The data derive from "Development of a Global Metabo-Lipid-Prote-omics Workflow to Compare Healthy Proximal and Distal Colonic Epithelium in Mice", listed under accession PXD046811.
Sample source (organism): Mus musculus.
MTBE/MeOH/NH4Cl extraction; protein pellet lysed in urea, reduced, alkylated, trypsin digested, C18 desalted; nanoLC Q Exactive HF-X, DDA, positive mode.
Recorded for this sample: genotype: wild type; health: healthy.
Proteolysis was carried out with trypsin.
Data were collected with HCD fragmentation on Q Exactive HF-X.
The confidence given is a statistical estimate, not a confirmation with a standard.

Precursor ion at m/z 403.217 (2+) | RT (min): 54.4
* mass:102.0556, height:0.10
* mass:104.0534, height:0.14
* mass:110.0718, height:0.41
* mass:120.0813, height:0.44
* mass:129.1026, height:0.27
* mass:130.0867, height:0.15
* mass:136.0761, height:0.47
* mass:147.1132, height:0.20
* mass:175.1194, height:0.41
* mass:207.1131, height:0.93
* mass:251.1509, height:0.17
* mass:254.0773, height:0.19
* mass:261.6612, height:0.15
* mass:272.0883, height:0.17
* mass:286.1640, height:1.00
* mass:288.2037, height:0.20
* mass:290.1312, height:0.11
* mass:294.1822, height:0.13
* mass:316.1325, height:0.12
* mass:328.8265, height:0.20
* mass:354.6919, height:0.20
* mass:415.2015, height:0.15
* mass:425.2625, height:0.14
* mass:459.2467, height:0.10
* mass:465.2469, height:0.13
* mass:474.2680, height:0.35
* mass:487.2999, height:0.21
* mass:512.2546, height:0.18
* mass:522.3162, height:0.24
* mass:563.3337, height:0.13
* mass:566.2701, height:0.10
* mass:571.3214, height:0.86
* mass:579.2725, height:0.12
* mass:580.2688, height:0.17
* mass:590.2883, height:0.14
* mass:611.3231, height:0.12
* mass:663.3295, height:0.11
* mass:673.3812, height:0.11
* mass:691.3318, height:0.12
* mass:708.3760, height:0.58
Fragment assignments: 147.1132 -> y1 +K, 294.1822 -> y2 +F, 611.3231 -> y5 +SMV, 708.3760 -> y6 +P, 354.6919 -> y6²⁺, 512.2546 -> b5, 129.1026 -> y1-H2O, 130.0867 -> y1-NH3, 316.1325 -> int PSM, 415.2015 -> int PSMV, 104.0534 -> imm. M, 120.0813 -> imm. F
Putative IDs:
  PPSMVFK: 95%
Mods: none
Calculated monoisotopic mass: 804.4204 Da
Share of listed intensity explained: 26%
Backbone bonds with an ion: 4 of 6
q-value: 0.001
Protein's organism: Mus musculus
Termini: one end was not made by the enzyme